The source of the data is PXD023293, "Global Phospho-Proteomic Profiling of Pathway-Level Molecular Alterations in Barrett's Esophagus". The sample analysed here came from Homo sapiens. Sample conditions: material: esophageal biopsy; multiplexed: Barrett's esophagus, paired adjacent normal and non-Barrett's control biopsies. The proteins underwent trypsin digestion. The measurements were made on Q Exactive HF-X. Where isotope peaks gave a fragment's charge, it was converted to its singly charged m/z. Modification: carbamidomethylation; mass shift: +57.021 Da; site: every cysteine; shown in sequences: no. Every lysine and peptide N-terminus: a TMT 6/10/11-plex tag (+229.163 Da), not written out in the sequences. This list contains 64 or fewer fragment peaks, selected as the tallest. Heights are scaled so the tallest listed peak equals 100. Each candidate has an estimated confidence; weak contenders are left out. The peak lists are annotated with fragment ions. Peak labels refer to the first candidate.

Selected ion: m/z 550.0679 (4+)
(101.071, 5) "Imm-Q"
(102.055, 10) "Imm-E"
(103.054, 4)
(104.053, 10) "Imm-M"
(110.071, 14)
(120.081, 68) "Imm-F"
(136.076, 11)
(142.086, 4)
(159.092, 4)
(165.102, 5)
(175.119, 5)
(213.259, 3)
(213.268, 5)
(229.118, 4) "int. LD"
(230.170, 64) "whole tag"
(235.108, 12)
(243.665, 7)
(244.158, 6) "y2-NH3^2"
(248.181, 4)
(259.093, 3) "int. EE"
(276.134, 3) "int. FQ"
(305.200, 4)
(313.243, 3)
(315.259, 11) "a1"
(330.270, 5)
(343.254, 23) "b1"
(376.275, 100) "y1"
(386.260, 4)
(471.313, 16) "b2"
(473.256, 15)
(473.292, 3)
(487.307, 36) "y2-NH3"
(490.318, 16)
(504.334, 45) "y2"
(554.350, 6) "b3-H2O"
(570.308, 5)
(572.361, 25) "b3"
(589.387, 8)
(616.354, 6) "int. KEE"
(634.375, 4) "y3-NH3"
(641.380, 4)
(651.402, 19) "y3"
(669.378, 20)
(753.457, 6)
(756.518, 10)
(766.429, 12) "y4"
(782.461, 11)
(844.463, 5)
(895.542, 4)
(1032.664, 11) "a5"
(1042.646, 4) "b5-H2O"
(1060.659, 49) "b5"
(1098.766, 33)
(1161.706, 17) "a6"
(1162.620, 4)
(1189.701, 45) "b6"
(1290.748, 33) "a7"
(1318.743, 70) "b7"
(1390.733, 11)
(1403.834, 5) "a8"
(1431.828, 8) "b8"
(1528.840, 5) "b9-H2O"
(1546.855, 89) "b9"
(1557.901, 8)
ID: LQTMKEELDFQK [0.99]
Elemental formula: C90[13C]12H168N19[15N]3O28S | Monoisotopic mass: 2196.2433 Da | Source protein: Prelamin-A/C (LMNA, P02545) | Taxon: Homo sapiens | Precursor neutral mass: 2196.242 Da | Stretches of unproven order: M4-K5